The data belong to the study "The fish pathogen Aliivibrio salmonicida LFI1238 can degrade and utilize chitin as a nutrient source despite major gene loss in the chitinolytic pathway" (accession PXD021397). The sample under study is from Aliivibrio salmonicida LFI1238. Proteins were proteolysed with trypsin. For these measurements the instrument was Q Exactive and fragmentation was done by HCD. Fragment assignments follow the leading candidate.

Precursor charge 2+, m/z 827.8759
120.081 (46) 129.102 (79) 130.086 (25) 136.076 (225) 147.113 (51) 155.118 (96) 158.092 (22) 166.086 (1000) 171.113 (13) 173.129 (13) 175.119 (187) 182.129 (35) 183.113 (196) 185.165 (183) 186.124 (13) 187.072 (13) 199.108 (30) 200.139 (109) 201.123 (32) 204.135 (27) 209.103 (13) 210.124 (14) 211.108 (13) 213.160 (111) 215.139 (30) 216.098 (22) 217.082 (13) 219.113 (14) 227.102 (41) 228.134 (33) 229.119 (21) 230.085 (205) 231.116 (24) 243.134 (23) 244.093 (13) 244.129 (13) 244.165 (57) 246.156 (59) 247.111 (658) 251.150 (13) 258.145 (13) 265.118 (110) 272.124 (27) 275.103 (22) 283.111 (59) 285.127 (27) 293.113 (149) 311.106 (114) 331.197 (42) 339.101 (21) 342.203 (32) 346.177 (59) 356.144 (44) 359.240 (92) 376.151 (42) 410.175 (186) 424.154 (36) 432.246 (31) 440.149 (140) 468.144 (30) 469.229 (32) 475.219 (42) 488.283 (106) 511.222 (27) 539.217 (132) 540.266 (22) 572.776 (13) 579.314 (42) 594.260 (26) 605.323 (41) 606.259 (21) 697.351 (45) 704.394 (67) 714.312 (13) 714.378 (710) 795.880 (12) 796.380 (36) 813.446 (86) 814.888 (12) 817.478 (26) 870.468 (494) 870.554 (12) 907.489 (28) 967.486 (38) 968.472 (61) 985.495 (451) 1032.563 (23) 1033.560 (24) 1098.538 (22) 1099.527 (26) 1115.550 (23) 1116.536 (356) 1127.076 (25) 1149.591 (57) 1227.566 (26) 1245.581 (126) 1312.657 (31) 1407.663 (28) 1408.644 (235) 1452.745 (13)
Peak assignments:
y(1) +R 175.119
y(2) +A 246.156
y(3) +L 359.240
y(4) +E 488.283
y(6) +PE 714.378
y(7) +V 813.446
y(8) +G 870.468
y(9) +N[Deamidated] 985.495
y(10) +M 1116.536
y(11) +E 1245.581
y(12) +Y 1408.644
b(2) +VM[Oxidation] 247.111
b(3) +Y 410.175
b(4) +E 539.217
y(1)-NH3 158.092
y(6)-NH3 697.351
y(9)-H2O 967.486
y(9)-NH3 968.472
y(11)-H2O 1227.566
b(2)-CH4SO 183.113
b(3)-CH4SO 346.177
b(4)-CH4SO 475.219
b(5)-CH4SO 606.259
a(2) 219.113
a(4) 511.222
precursor-CH4SO 2+ 795.880
internal PE-CO 199.108
internal EL-CO 215.139
internal PE 227.102
internal EL 243.134
internal YE-CO 265.118
internal N[Deamidated]GV 272.124
internal YE-H2O 275.103
internal M[Oxidation]Y-CO 283.111
internal YE 293.113
internal M[Oxidation]Y 311.106
internal PEE 356.144
internal YEM 424.154
internal M[Oxidation]YE 440.149
internal PEEL 469.229
internal PEELA 540.266
Imm-Y 136.076
Matches:
#1 VM[Oxidation]YEMN[Deamidated]GVPEELAR, firm
PTMs: oxidation on M2 and deamidation on N6
Theoretical neutral mass: 1653.7378 Da
Error: -0.4 ppm
Share of listed intensity explained: 64%
Cleavages seen: 11 of 13
Protein's organism: Aliivibrio salmonicida
Precursor neutral mass: 1653.737 Da
Residues the ladder does not order: V1-M2, P9-E10